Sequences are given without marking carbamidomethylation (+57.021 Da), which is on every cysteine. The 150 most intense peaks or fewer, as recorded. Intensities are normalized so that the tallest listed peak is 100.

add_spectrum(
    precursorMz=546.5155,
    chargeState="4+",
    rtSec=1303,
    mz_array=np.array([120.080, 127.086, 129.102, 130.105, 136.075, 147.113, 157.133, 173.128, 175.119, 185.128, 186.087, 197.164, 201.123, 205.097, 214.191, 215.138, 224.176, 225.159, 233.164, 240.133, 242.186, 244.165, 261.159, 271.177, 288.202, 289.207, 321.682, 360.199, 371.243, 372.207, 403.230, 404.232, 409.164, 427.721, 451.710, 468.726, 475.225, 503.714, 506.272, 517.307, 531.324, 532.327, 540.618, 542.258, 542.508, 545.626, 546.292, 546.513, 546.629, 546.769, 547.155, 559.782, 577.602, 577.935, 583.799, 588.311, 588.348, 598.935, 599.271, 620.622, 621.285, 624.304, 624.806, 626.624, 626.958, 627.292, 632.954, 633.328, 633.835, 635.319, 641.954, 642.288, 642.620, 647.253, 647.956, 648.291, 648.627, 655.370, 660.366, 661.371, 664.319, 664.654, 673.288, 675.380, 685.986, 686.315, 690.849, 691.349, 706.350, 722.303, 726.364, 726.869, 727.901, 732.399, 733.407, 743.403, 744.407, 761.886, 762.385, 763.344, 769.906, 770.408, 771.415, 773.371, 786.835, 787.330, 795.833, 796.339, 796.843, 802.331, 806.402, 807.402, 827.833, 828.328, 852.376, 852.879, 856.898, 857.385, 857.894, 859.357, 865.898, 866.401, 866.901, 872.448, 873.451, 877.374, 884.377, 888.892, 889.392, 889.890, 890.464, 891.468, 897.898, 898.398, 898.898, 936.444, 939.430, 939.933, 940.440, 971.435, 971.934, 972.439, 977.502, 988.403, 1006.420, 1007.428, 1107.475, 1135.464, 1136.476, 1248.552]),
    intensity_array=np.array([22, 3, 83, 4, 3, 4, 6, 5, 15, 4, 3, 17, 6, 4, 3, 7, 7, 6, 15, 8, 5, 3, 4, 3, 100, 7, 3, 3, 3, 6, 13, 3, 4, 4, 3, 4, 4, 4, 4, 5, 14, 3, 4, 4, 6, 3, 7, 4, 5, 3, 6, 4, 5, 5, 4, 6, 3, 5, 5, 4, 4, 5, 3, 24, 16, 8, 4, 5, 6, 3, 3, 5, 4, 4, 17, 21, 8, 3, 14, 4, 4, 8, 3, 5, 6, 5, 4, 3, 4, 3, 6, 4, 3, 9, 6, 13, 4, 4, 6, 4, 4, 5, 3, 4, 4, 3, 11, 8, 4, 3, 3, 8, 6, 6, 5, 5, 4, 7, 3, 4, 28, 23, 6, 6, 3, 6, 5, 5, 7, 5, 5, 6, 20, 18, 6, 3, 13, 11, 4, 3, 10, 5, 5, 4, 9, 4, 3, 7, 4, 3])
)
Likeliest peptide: KLFGESRGENEEM[Oxidation]EKDLR
ID confidence: high
Modified residues: oxidation on M13 | Error: +0.2 ppm | Cleavages seen: 10 of 17 | Protein: Laminin subunit alpha-2 (LAMA2, P24043) | Protein's organism: Homo sapiens | Neutral mass: 2182.033 Da
Fragment annotation: Imm-F at 120.08, y1 at 175.12, a2 at 214.19, b2-H2O at 224.18, b2-NH3 at 225.16, b2 at 242.19, y2-NH3 at 271.18, y2 at 288.20, y2 iso1 at 289.21, y5-H2O²⁺ at 321.68, b3-H2O at 371.24, y3 at 403.23, y3 iso1 at 404.23, y7²⁺ at 468.73, y4 at 531.32, y4 iso1 at 532.33, precursor-NH3⁴⁺ at 542.26, precursor-NH3⁴⁺ iso1 at 542.51, precursor⁴⁺ at 546.51, precursor⁴⁺ iso1 at 546.77, b10²⁺ at 559.78, y15³⁺ at 598.94, y15³⁺ iso1 at 599.27, b11²⁺ at 624.30, b11²⁺ iso1 at 624.81, y16³⁺ at 647.96, y16³⁺ iso1 at 648.29, y16³⁺ iso2 at 648.63, y5 at 660.37, y5 iso1 at 661.37, y6-CH4SO at 743.40, y6-CH4SO iso1 at 744.41, y6 at 807.40, y15-CH4SO²⁺ at 865.90, y15-CH4SO²⁺ iso1 at 866.40, y15-CH4SO²⁺ iso2 at 866.90, y7-CH4SO at 872.45, y7-CH4SO iso1 at 873.45, y15-H2O²⁺ at 888.89, y15-NH3²⁺ at 889.39, y15-NH3²⁺ iso1 at 889.89, y15²⁺ at 897.90, y15²⁺ iso1 at 898.40, y15²⁺ iso2 at 898.90, y7 at 936.44, y16-CH4SO²⁺ at 939.43, y16-CH4SO²⁺ iso1 at 939.93, y16-CH4SO²⁺ iso2 at 940.44, y16²⁺ at 971.44

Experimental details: The material is from Homo sapiens. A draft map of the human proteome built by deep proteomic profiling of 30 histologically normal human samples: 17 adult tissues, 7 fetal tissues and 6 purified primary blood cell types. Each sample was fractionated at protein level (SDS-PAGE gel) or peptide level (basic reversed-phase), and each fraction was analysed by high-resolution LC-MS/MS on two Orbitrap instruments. Sample details: clinical group: histologically normal; time: fetal; material: heart; extract: basic reversed-phase peptide fractionation; method: basic reversed-phase fractionation, LTQ Orbitrap Elite; fraction: 13. Proteins were digested with trypsin. The spectra were recorded with HCD fragmentation.